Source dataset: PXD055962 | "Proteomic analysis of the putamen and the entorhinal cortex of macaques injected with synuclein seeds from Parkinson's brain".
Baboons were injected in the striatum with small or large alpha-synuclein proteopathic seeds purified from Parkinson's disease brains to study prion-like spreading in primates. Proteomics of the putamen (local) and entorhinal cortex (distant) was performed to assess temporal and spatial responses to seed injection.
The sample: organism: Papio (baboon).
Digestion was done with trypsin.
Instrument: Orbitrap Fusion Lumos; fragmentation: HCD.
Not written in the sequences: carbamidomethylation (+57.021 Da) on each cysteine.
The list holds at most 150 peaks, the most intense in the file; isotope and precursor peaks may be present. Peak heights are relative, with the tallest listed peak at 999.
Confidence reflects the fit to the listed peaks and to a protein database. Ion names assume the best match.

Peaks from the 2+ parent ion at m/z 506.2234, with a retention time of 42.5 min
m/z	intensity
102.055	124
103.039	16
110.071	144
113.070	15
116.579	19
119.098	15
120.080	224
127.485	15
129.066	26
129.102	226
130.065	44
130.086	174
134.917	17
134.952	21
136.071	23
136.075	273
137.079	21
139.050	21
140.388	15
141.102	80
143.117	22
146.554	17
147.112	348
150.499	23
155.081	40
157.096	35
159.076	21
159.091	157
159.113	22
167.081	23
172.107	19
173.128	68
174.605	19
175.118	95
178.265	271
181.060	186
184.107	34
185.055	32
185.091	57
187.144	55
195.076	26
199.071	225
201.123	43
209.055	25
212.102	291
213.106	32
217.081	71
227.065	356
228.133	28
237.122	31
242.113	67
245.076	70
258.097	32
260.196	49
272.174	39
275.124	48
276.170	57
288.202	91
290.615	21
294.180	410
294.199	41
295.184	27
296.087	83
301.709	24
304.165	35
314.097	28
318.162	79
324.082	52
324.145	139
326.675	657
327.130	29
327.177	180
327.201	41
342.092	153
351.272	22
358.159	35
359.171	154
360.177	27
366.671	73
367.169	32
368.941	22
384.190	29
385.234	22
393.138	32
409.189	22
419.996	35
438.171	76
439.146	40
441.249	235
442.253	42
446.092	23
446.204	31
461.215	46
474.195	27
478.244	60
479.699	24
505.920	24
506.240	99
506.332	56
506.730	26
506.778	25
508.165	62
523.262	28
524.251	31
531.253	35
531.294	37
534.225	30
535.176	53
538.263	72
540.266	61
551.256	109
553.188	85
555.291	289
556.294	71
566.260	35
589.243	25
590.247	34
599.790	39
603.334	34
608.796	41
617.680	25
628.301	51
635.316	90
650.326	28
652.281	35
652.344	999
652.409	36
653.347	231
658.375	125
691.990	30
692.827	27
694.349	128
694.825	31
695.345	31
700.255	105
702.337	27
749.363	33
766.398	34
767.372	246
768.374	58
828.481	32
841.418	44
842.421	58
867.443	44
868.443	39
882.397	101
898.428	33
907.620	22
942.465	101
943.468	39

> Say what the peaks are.
102.055 (a1); 120.080 (immonium F); 129.102 (y1-18); 130.086 (y1-17); 147.112 (y1); 184.107 (int PN-28); 212.102 (int PN); 213.106 (int PN isotope); 217.081 (a2); 227.065 (b2-18); 245.076 (b2); 276.170 (y2-18); 294.180 (y2); 295.184 (y2 isotope); 318.162 (y5-17^2); 326.675 (y5^2); 327.130 (int DPN); 327.177 (y5^2 isotope); 342.092 (b3-18); 359.171 (int PNF); 360.177 (int PNF isotope); 384.190 (y6^2); 409.189 (int NFF); 439.146 (b4-18); 441.249 (y3); 442.253 (y3 isotope); 474.195 (int DPNF); 506.240 (int PNFF); 538.263 (y4-17); 553.188 (b5-18); 555.291 (y4); 556.294 (y4 isotope); 635.316 (y5-17); 652.344 (y5); 653.347 (y5 isotope); 700.255 (b6-18); 749.363 (y6-18); 767.372 (y6); 768.374 (y6 isotope); 882.397 (y7)

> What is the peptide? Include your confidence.
EDDPNFFK
Posterior probability: 99%

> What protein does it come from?
Glutamate dehydrogenase 1, mitochondrial (GLUD1, A0A8I5N529, Papio anubis), residues 61 to 68.